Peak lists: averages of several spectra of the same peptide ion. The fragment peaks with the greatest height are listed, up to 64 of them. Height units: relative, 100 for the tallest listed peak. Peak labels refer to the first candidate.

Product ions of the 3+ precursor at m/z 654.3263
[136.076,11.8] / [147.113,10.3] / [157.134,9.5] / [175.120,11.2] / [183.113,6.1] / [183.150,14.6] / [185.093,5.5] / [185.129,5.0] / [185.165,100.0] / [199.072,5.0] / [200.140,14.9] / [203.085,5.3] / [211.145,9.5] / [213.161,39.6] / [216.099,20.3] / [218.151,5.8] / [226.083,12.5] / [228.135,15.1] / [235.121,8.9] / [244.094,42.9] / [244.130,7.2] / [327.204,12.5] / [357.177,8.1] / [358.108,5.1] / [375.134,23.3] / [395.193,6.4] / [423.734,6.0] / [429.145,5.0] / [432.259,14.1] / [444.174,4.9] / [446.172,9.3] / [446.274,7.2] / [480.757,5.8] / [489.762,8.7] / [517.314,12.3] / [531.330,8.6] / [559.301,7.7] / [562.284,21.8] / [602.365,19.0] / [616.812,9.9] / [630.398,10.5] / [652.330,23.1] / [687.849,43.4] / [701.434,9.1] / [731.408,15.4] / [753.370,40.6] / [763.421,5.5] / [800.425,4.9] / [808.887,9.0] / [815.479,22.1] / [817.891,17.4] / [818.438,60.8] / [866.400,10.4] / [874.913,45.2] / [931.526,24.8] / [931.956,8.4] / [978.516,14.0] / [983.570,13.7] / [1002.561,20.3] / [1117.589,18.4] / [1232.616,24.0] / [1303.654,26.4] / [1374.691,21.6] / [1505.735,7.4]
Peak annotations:
| m/z | ion |
|---|---|
| 147.113 | y1 |
| 432.259 | y3 |
| 531.330 | y4 |
| 602.365 | y5 |
| 731.408 | y6 |
| 818.438 | y7 |
| 931.526 | y8 |
| 1002.561 | y9 |
| 1117.589 | y10 |
| 559.301 | y10++ |
| 1232.616 | y11 |
| 616.812 | y11++ |
| 1303.654 | y12 |
| 652.330 | y12++ |
| 1374.691 | y13 |
| 687.849 | y13++ |
| 1505.735 | y14 |
| 753.370 | y14++ |
| 817.891 | y15++ |
| 874.913 | y16++ |
| 213.161 | b2 |
| 327.204 | b3 |
| 800.425 | y7-H2O |
| 808.887 | y15-H2O++ |
| 866.400 | y16-NH3++ |
| 185.165 | a2 |
| 157.134 | int(AL-CO) |
| 185.129 | int(AL) |
| 200.140 | int(LN-CO) |
| 203.085 | int(MA) |
| 216.099 | int(NE-CO) |
| 226.083 | int(NE-H2O) |
| 228.135 | int(LN) |
| 244.094 | int(NE) |
| 357.177 | int(LNE) |
| 375.134 | int(NEM) |
| 446.172 | int(NEMA) |
Rank 1: VLNEMAADDALSEAVREK, firm, 99%
Modifications: none
Formula: C81H137N23O31S
Theoretical neutral mass: 1959.9572 Da
Intensity explained: 76%
Protein match: UPF0253 protein YaeP (yaeP, P0A8K5)
Residues: 33-50
Protein's organism: Escherichia coli

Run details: Species sampled: Escherichia coli. Fragmentation by HCD.